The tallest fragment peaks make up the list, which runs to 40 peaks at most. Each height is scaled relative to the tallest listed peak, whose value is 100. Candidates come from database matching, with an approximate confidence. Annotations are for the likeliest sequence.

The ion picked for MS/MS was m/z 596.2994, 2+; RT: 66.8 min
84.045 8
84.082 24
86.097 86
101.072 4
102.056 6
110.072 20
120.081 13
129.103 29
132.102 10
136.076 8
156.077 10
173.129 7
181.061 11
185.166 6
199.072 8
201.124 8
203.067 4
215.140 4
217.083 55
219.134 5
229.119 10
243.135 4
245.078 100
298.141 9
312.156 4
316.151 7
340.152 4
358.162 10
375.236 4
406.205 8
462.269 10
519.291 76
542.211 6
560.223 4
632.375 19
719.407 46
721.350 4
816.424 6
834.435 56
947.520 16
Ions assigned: 132.102 is y_1, 375.236 is y_3, 462.269 is y_4, 519.291 is y_5, 632.375 is y_6, 719.407 is y_7, 834.435 is y_8, 947.520 is y_9, 245.078 is b_2, 358.162 is b_3, 560.223 is b_5, 816.424 is y_8-H2O, 340.152 is b_3-H2O, 542.211 is b_5-H2O, 217.083 is a_2, 173.129 is internal-SI-CO, 201.124 is internal-SI, 203.067 is internal-DS, 215.140 is internal-EI-CO, 229.119 is internal-ID, 243.135 is internal-EI, 298.141 is internal-IDS-H2O, 316.151 is internal-IDS, 84.045 is imm. E-H2O, 86.097 is imm. L/I, 102.056 is imm. E
Putative peptide: DEIDSIGSSRL
Certainty: firm, 99%
Competing matches: n/a
Chemical formula: C48H82N14O21; Protein: 26S proteasome regulatory subunit 8 (PSMC5, P62195); Organism: Homo sapiens; Measured neutral mass: 1190.584 Da; Order not shown by the fragments: D1-E2, S9-R10

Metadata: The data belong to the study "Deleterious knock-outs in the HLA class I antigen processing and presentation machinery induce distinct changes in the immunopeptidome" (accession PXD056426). Organism of origin: Homo sapiens. Experimental condition: strain: HAP1; material: cultured cells; extract: HLA class I immunopeptides (W6/32 immunoprecipitation). No enzymatic digestion preceded the measurement of these peptides. Instrument: Q Exactive HF (fragmentation by HCD).